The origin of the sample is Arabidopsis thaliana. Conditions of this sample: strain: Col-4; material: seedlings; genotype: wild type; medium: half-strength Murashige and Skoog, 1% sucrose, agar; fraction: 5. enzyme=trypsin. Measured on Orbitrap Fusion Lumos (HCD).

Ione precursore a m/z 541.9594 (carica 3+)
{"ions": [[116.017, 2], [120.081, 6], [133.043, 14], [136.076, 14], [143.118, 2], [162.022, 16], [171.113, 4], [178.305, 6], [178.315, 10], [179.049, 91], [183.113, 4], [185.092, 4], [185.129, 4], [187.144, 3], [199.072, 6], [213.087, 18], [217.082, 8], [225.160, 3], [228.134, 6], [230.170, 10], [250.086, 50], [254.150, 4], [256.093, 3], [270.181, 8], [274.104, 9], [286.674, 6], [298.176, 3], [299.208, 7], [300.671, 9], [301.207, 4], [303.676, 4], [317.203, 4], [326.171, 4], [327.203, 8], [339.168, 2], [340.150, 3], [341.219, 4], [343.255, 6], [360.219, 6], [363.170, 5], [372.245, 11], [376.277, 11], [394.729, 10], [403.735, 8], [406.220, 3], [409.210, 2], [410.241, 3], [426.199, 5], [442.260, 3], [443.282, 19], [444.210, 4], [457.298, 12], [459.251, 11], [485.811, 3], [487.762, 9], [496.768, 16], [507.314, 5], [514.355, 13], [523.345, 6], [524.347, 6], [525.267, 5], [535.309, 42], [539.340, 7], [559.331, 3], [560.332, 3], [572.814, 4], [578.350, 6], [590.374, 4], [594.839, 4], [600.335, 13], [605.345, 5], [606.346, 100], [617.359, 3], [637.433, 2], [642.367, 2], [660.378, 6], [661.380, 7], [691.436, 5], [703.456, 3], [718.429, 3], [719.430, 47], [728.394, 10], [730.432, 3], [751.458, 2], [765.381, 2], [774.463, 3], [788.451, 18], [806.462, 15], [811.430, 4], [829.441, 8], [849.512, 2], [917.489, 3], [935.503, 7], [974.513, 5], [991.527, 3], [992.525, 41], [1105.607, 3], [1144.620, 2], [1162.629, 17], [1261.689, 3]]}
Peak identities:
ion	m/z
y1	179.049
y2	250.086
y3	363.170
b1	301.207
b2	372.245
b3	535.309
b4	606.346
b5	719.430
b6	806.462
b7	935.503
b8	992.525
b9	1105.607
b10	1162.629
b11	1261.689
b6-H2O	788.451
b7-H2O	917.489
b8-H2O	974.513
b10-H2O	1144.620
a3	507.314
a4	578.350
a5	691.436
internal GL-CO	143.118
internal GL	171.113
internal AL	185.129
internal SE-H2O	199.072
internal SE	217.082
internal GLG	228.134
internal SEG-H2O	256.093
internal LGV	270.181
internal SEG	274.104
internal GLGV	327.203
internal GVIA	341.219
immonium C(cam)	133.043
immonium Y	136.076
intact tag	230.170
Leading candidate: (+229.16)-AAYALSEGLGVIAC(+57.02)
Posterior probability: 99%
Other contenders: none found
Intensity explained: 60%; Backbone bonds with an ion: 13 of 13; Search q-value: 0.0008; Protein's organism: Arabidopsis thaliana; Neutral mass: 1622.856 Da; Specificity: one end was not made by the enzyme; Order not shown by the fragments: none